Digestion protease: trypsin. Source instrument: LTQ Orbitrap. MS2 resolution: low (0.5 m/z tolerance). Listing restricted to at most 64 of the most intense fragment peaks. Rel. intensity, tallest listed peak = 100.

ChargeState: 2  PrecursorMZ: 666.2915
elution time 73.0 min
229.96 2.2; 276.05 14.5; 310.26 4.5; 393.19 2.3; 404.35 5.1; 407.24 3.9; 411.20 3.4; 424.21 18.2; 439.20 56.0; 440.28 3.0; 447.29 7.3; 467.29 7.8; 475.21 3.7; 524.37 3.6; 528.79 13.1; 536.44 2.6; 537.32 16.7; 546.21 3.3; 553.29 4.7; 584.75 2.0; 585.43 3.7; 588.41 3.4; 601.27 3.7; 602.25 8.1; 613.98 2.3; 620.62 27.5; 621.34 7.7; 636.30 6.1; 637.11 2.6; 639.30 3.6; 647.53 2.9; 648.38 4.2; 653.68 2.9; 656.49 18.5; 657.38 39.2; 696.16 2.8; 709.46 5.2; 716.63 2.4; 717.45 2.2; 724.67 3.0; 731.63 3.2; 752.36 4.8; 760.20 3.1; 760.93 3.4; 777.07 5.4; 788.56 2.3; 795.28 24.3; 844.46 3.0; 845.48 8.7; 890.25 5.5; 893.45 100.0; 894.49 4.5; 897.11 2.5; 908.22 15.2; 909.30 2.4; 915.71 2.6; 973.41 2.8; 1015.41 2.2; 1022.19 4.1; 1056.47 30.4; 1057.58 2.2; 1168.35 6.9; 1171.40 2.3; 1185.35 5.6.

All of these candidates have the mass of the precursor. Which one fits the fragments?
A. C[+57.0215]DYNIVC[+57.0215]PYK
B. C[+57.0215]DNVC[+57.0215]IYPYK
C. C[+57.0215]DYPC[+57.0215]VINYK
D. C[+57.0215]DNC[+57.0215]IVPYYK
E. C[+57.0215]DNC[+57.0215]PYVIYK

C, C[+57.0215]DYPC[+57.0215]VINYK. Number of matched b and y ions: 12 for A, 8 for B, 17 for C, 7 for D and 9 for E.

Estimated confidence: high
Peak annotations: y2 = 310.26 | y3 = 424.21 | y4 = 537.32 | y5 = 636.30 | y7 = 893.45 | y7(2+) = 447.29 | y8 = 1056.47 | y8(2+) = 528.79 | b2 = 276.05 | b3 = 439.20 | b5 = 696.16 | b6 = 795.28 | b7 = 908.22 | y3-17 = 407.24 | b7-18 = 890.25 | b9-17 = 1168.35 | a3 = 411.20 | parent-18(2+) = 657.38 | b3 M+1 = 440.28 | y5 M+1 = 637.11 | y7 M+1 = 894.49 | b7 M+1 = 909.30 | y8 M+1 = 1057.58